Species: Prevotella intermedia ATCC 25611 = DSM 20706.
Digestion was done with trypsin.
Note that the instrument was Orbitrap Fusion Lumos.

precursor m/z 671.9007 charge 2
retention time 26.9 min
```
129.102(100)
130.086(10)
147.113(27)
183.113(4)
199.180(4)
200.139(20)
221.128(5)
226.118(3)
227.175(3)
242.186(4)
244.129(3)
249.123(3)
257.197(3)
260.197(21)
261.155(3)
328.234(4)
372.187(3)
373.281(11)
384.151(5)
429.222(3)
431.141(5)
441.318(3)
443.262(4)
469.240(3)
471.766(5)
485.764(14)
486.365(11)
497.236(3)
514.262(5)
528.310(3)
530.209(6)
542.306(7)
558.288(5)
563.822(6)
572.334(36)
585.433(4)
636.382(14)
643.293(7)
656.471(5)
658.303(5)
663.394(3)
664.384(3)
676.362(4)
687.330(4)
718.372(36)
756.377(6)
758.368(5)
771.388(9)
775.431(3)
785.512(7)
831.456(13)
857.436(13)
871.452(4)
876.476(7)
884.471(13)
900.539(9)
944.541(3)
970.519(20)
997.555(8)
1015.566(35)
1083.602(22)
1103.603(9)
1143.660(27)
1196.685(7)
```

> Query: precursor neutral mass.
It is 1341.787 Da, since (m/z − 1.00728) × 2 gives that value.

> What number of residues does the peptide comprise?
12 residues in total.

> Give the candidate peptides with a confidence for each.
AKKDDEAVLLIK - very high

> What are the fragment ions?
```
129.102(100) y1-18
130.086(10) y1-17
147.113(27) y1
183.113(4) b2-17
199.180(4) internal LL-28
200.139(20) b2
221.128(5) unassigned
226.118(3) unassigned
227.175(3) internal LL
242.186(4) unassigned
244.129(3) internal KD
249.123(3) unassigned
257.197(3) internal KK
260.197(21) y2
261.155(3) unassigned
328.234(4) b3
372.187(3) unassigned
373.281(11) y3
384.151(5) unassigned
429.222(3) b8^2
431.141(5) internal DDEA
441.318(3) unassigned
443.262(4) b4
469.240(3) unassigned
471.766(5) unassigned
485.764(14) b9^2
486.365(11) y4
497.236(3) unassigned
514.262(5) unassigned
528.310(3) unassigned
530.209(6) unassigned
542.306(7) b10^2
558.288(5) b5
563.822(6) y10-17^2
572.334(36) y10^2
585.433(4) y5
636.382(14) y11^2
643.293(7) unassigned
656.471(5) y6
658.303(5) unassigned
663.394(3) unassigned
664.384(3) unassigned
676.362(4) unassigned
687.330(4) b6
718.372(36) unassigned
756.377(6) unassigned
758.368(5) b7
771.388(9) unassigned
775.431(3) unassigned
785.512(7) y7
831.456(13) unassigned
857.436(13) b8
871.452(4) unassigned
876.476(7) unassigned
884.471(13) unassigned
900.539(9) y8
944.541(3) unassigned
970.519(20) b9
997.555(8) y9-18
1015.566(35) y9
1083.602(22) b10
1103.603(9) unassigned
1143.660(27) y10
1196.685(7) b11
```
Further peaks fit a co-eluting peptide: KINITVTGTGVNK (2+), giving 242.186 b2, 261.155 y2, 676.362 y7, 775.431 y8, 876.476 y9, 1103.603 y11